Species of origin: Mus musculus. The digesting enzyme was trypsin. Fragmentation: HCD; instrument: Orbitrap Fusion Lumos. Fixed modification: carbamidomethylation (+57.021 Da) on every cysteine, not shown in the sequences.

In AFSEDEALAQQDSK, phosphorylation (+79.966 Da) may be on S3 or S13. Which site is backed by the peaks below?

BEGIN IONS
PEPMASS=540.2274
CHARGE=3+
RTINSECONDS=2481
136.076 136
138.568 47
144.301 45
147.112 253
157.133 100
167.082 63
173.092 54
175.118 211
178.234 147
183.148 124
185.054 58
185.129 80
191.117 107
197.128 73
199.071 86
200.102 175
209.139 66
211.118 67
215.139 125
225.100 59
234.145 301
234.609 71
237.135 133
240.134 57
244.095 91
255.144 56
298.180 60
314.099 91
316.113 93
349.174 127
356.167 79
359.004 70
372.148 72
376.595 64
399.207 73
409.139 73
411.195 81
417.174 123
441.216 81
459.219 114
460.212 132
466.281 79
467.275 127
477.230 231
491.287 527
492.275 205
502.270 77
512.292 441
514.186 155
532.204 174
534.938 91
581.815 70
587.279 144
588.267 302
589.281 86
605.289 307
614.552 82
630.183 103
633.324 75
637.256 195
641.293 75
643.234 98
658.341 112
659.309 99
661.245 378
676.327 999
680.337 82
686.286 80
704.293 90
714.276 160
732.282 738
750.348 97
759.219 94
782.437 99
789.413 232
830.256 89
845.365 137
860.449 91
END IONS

Checked against y2 at 234.145, y5 at 605.289 and y6 at 676.327: S3 fits, no fit for S13. Localized to S3: AFS(+79.97)EDEALAQQDSK.

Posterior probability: 99%
Identified fragments: 147.112 -> y1 | 157.133 -> internal AL-CO | 185.129 -> internal AL | 191.117 -> a2 | 200.102 -> internal AQ | 234.145 -> y2 | 244.095 -> internal QD | 316.113 -> internal DEA | 349.174 -> y3 | 372.148 -> internal QQD | 417.174 -> b4-H3PO4 | 459.219 -> y4-H2O | 477.230 -> y4 | 532.204 -> b5-H3PO4 | 587.279 -> y5-H2O | 588.267 -> y5-NH3 | 605.289 -> y5 | 630.183 -> b5 | 659.309 -> y6-NH3 | 661.245 -> b6-H3PO4 | 676.327 -> y6 | 732.282 -> b7-H3PO4 | 759.219 -> b6 | 789.413 -> y7 | 830.256 -> b7 | 845.365 -> b8-H3PO4 | 860.449 -> y8